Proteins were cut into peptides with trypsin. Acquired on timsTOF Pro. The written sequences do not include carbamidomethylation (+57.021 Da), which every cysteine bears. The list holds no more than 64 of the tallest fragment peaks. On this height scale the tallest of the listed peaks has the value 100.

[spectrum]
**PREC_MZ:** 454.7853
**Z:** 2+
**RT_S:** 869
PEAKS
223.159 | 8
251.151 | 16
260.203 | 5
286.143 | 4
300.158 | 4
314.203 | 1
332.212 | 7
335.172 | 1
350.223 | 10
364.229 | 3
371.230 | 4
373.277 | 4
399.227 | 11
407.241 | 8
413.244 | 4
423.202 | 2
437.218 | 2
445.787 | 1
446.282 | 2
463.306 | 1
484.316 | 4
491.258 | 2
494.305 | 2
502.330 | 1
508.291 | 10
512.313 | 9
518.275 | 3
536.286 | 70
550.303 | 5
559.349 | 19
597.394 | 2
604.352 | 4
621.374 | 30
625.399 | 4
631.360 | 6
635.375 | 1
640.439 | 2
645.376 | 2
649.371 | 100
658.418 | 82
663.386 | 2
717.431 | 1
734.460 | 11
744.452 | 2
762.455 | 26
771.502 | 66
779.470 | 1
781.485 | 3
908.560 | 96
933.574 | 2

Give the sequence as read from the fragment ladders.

The neutral mass is 907.556 Da for the 2+ precursor at m/z 454.7853.

y ladder, starting at 19.018 for water plus a proton, read from the C-terminus:
y 502.330: +483.312 = a gap, left open
y 559.349: +57.019 = G
y 658.418: +99.069 = V
y 771.502: +113.084 = L/I
From: last y ion; to: whole peptide (MH+); difference: 137.06 = H

For the b series, read from the N-terminus and start from a proton (1.007):
b2 251.151: +250.144 = a gap that could be H + L/I
b3 350.223: +99.072 = V
b4 407.241: +57.018 = G
b5 536.286: +129.045 = E
b6 649.371: +113.085 = L/I
b7 762.455: +113.084 = L/I
Remainder from the last b ion to MH+ minus water: 128.10 = K

Sequence matched: HLVGEIIK (theoretical mass 907.549 Da). Caveat: nothing in these steps tells L from I.

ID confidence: 0.99
What each peak is: 223.159 (a2); 251.151 (b2); 286.143 (internal-VGE); 300.158 (internal-GEI); 332.212 (b3-H2O); 350.223 (b3); 399.227 (internal-LVGE); 407.241 (b4); 413.244 (internal-GEII); 484.316 (y4-H2O); 502.330 (y4); 508.291 (a5); 518.275 (b5-H2O); 536.286 (b5); 559.349 (y5); 621.374 (a6); 631.360 (b6-H2O); 649.371 (b6); 658.418 (y6); 734.460 (a7); 744.452 (b7-H2O); 762.455 (b7); 771.502 (y7); 908.560 (p)